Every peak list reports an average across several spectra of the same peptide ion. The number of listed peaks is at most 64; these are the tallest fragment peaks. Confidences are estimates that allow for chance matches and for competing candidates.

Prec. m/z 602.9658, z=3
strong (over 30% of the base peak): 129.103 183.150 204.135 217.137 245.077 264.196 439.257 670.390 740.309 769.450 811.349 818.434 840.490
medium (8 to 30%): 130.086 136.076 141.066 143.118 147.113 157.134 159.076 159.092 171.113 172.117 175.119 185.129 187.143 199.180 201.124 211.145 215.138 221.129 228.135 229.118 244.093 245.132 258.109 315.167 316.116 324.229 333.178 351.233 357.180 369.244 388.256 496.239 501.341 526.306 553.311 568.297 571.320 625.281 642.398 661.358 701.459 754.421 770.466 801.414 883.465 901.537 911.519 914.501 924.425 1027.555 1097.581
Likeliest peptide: MIAPILDEIADEYQ(deam)GK
Assignment confidence: high
Backbone bonds with an ion: 11 of 15
Taxon: Escherichia coli
Residues whose order the peaks leave open: M1-I2, A3-I5, L6-D7
Peak labels: 811.349 y7, 217.137 a2, 740.309 y6, 204.135 y2, 129.103 y1-18, 439.257 internal PILD, 147.113 y1, 245.132 b2, 625.281 y5, 496.239 y4, 136.076 imm Y, 883.465 b8, 526.306 b5, 315.167 y3-18, 924.425 y8, 568.297 internal PILDE, 316.116 internal ADE, 333.178 y3, 130.086 y1-17, 324.229 internal PIL, 754.421 b7

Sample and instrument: Origin (species): Escherichia coli. Fragmentation used: HCD.